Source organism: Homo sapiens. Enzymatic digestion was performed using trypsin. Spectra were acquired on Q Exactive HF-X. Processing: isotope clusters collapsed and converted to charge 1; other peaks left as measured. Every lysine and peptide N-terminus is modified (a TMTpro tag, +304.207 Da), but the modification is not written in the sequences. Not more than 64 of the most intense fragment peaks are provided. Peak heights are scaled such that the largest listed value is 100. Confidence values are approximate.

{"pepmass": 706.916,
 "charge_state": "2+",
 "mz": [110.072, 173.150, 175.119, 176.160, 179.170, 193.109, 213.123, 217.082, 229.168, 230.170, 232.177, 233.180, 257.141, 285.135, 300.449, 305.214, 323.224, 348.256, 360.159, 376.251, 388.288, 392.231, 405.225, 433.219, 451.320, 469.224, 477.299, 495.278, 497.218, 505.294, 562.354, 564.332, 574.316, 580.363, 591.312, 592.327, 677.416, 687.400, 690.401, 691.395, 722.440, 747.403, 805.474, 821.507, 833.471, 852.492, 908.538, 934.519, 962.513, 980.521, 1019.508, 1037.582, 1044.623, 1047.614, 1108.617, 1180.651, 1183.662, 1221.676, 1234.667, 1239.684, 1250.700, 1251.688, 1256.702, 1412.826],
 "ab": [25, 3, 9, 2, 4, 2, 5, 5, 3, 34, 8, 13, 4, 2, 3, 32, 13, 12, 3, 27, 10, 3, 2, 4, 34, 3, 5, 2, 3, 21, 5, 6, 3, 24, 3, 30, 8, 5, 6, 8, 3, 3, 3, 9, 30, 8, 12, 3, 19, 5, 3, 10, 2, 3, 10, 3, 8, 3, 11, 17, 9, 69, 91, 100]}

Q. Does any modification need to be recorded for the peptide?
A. No modifications to list.

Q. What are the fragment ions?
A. 451.320 y1+ +K, 580.363 y2+ +E, 821.507 y4+ +LQ, 908.538 y5+ +S, 1037.582 y6+ +E, 376.251 b1+ +A, 505.294 b2+ +E, 592.327 b3+ +S, 833.471 b5+ +LQ, 962.513 b6+ +E, 562.354 y2-H2O+, 691.395 y3-NH3+, 574.316 b3-H2O+, 687.400 b4-H2O+, 348.256 a1+, 477.299 a2+, 564.332 a3+, 805.474 a5+, 934.519 a6+, 1412.826 precursor+, 305.214 whole tag

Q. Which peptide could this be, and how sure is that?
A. {"AESLQEK": "95%"}

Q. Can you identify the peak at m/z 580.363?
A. m/z 580.363 represents y2+, namely the last 2 residues (EK), charge 1+.

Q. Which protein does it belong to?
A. Synaptopodin 2-like protein (SYNPO2L, Q9H987), residues 262 to 268.

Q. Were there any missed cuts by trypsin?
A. There are none.

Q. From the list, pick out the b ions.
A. b1, b2, b3, b5 and b6.